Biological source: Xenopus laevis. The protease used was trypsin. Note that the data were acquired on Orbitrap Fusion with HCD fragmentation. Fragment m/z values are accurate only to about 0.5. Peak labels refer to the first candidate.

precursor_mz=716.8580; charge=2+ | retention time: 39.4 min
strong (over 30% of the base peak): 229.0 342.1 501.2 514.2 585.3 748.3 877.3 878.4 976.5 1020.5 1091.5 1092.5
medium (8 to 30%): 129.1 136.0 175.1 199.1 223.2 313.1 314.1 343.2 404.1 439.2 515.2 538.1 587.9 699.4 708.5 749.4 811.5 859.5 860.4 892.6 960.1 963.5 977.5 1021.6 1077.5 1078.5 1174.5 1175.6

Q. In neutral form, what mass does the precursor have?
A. First m/z − 1.00728, then × 2: 1431.701 Da.

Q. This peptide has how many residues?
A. Number of residues: 14.

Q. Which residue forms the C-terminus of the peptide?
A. R, arginine.

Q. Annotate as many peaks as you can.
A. y1 175.1; y4 514.2; y5 585.3; y6 748.3; y7 877.3; y8 976.5; y9 1077.5; y10 1174.5; y10(2+) 587.9; y7-H2O 859.5; y7-NH3 860.4; b7-H2O 538.1; b6-H2O or y7(2+) 439.2; immonium Y 136.0; y4 M+1 515.2; y6 M+1 749.4; y7 M+1 878.4; y8 M+1 977.5; y9 M+1 1078.5

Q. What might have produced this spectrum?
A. SGGGPTVEYAPLER [confident]

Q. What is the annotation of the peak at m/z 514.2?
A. The signal at m/z 514.2 corresponds to y4, namely the last 4 residues (PLER), charge 1+.